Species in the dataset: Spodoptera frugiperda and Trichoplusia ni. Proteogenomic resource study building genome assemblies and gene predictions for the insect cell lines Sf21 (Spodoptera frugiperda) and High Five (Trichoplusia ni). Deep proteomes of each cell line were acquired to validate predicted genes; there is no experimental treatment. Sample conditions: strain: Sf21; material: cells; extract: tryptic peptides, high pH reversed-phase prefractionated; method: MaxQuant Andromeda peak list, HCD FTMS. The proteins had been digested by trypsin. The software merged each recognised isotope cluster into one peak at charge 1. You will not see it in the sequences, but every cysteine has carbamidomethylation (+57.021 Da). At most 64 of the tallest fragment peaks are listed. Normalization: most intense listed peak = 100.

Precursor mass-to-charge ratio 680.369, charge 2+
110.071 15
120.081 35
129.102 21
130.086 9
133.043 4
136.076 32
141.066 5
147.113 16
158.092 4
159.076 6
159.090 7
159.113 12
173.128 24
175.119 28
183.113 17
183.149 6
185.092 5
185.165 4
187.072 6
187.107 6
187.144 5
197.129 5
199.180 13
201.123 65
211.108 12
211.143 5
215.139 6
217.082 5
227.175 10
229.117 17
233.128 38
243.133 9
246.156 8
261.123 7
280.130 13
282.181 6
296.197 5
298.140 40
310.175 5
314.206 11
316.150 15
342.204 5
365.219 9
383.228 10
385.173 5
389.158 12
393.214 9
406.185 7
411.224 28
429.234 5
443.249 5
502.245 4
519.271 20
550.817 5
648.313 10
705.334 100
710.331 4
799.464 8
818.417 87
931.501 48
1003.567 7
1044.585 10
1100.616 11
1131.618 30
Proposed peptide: EVSLLLGEICAR 0.99
Theoretical neutral mass: 1358.7228 Da; Explained intensity: 64%; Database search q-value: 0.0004; Residues whose order the peaks leave open: E1-V2
Fragment matches:
175.119,y1
246.156,y2
406.185,y3
519.271,y4
648.313,y5
705.334,y6
818.417,y7
931.501,y8
1044.585,y9
1131.618,y10
229.117,b2
316.150,b3
429.234,b4
158.092,y1-NH3
389.158,y3-NH3
502.245,y4-NH3
211.108,b2-H2O
298.140,b3-H2O
411.224,b4-H2O
201.123,a2
159.076,GE-CO internal
159.113,VS-CO internal
187.072,GE internal
187.107,VS internal
199.180,LL-CO internal
215.139,EI-CO internal
227.175,LL internal
243.133,EI internal
296.197,SLL-H2O internal
314.206,SLL internal
133.043,imm C(cam)